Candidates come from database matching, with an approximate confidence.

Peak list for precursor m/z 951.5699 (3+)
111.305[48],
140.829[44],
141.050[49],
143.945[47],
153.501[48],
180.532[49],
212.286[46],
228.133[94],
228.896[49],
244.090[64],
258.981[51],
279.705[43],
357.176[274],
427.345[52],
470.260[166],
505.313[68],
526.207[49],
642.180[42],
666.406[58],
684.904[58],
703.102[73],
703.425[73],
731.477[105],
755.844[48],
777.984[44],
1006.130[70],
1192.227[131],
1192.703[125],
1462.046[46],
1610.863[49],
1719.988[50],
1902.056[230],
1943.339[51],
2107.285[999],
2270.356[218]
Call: LNEILYPPLK[TMT6plex]QEQVQVLIEK[TMT6plex] [90%]
Modified residues: a TMT 6/10/11-plex tag on K10 and a TMT 6/10/11-plex tag on K20
Calculated monoisotopic mass: 2851.6829 Da
Precursor error: +1.8 ppm
Matched intensity: 57%
Cleavages seen: 7 of 19
Precursor neutral mass: 2851.688 Da
Residues the ladder does not order: L1-N2, P7-V16, E19-K20
Fragment annotation:
505.313 y2
731.477 y4
2107.285 y14
2270.356 y15
1192.227 y16²⁺
228.133 b2
357.176 b3
470.260 b4
244.090 internal-NE

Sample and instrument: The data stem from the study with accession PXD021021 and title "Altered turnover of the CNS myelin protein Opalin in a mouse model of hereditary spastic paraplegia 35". Sample origin: Mus musculus. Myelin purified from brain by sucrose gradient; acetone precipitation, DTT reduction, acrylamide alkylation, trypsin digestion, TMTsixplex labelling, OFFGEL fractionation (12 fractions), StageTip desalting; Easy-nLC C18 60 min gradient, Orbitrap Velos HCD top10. Sample conditions: material: brain myelin; mixed conditions: wild type and FA2H knockout at 6, 13 and 17 months. Enzyme used for proteolysis: trypsin. Mass spectrometer used: LTQ Orbitrap Velos. Fragment peaks have been charge-reduced to 1+ wherever their charge could be determined.